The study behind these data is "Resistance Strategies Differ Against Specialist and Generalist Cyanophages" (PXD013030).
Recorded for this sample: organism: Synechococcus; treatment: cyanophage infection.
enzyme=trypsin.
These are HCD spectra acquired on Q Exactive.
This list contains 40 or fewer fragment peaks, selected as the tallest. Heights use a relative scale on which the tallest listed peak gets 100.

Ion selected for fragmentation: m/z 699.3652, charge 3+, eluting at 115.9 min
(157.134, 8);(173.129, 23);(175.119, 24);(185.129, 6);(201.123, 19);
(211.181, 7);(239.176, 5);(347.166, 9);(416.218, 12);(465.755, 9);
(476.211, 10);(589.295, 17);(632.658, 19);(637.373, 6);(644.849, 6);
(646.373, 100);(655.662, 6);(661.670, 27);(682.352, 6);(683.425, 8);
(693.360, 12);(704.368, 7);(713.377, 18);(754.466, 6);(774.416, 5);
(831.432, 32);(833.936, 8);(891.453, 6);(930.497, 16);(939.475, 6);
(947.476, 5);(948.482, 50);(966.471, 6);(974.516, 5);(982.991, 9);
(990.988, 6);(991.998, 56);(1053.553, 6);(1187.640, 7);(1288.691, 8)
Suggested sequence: LSGGDQLHTGTVVGK(+57.02)LEGDR (0.90)
Modifications: carbamidomethylation on K15
Molecular formula: C87H146N28O32
Precursor error: +3.8 ppm
Cleavages seen: 14 of 19
Observed mass: 2095.074 Da
Fragment ions:
| m/z | ion |
|---|---|
| 175.12 | y1 |
| 347.17 | y3 |
| 476.21 | y4 |
| 589.30 | y5 |
| 774.42 | y6 |
| 831.43 | y7 |
| 416.22 | y7^2 |
| 930.50 | y8 |
| 465.76 | y8^2 |
| 1187.64 | y11 |
| 1288.69 | y12 |
| 644.85 | y12^2 |
| 713.38 | y13^2 |
| 891.45 | y16^2 |
| 948.48 | y18^2 |
| 632.66 | y18^3 |
| 992.00 | y19^2 |
| 661.67 | y19^3 |
| 201.12 | b2 |
| 966.47 | b10 |
| 704.37 | y13-18^2 |
| 939.48 | y18-18^2 |
| 982.99 | y19-18^2 |
| 173.13 | a2 |
| 693.36 | prec-18^3 |